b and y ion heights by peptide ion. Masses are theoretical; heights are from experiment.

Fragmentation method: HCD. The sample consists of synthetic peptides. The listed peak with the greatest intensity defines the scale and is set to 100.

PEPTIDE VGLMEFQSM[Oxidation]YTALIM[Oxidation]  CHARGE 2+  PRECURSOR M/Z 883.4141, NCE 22
166.053:81 y1
279.137:100 y2
392.221:23 y3
463.258:15 y4
530.264:7 b5
564.306:5 y5
727.370:7 y6
805.391:8 b7
961.437:7 y8
1039.459:5 b9
1202.522:7 b10
1303.570:5 b11
1374.607:32 b12
1487.691:31 b13
1600.775:11 b14

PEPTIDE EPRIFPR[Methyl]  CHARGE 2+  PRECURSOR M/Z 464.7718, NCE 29
189.135:2 y1
286.187:2 y2
351.724:1 y5++
400.250:100 y6++
433.256:4 y3
546.340:3 y4

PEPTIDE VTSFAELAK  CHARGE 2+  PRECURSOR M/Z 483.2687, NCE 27
147.113:3 y1
201.123:33 b2
218.150:3 y2
331.234:5 y3
339.695:1 y6++
383.211:2 y7++
433.735:3 y8++
460.277:4 y4
531.314:15 y5
678.382:16 y6
765.414:100 y7
866.462:38 y8

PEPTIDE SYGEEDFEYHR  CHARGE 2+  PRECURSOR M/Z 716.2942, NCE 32
175.119:45 y1
251.103:39 b2
308.124:26 b3
312.178:24 y2
376.180:3 y5++
433.693:2 y6++
437.167:5 b4
475.241:38 y3
498.215:4 y7++
562.736:2 y8++
566.209:1 b5
591.247:13 y9++
604.284:27 y4
672.778:9 y10++
681.236:1 b6
751.352:55 y5
866.379:49 y6
995.422:49 y7
1124.464:15 y8
1181.486:100 y9

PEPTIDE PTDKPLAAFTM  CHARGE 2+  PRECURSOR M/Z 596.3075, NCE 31
150.058:38 y1
199.108:9 b2
251.106:100 y2
314.135:9 b3
362.205:3 b7++
397.724:16 b8++
398.174:5 y3
439.744:3 y8++
442.230:23 b4
469.212:1 y4
471.258:24 b9++
521.782:15 b10++
539.282:2 b5
652.366:8 b6
723.404:17 b7
750.385:6 y7
794.441:38 b8
878.480:4 y8
941.509:48 b9
993.507:7 y9
1042.557:11 b10
1094.555:10 y10

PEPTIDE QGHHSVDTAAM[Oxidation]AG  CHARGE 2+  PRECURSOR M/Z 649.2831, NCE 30
147.076:7 y2
294.112:34 y3
365.149:11 y4
431.694:11 b8++
467.212:65 b9++
502.731:100 b10++
576.249:54 b11++
611.767:8 b12++
646.306:5 b6
862.380:5 b8
933.417:23 b9
1004.454:29 b10

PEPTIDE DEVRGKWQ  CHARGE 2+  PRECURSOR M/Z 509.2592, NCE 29
147.076:100 y1
245.077:14 b2
333.156:27 y2
344.145:2 b3
387.224:50 y6++
436.225:36 b7++
451.746:38 y7++
500.246:34 b4
518.272:6 y4
557.268:3 b5
674.373:5 y5
685.363:60 b6
773.442:9 y6
871.442:52 b7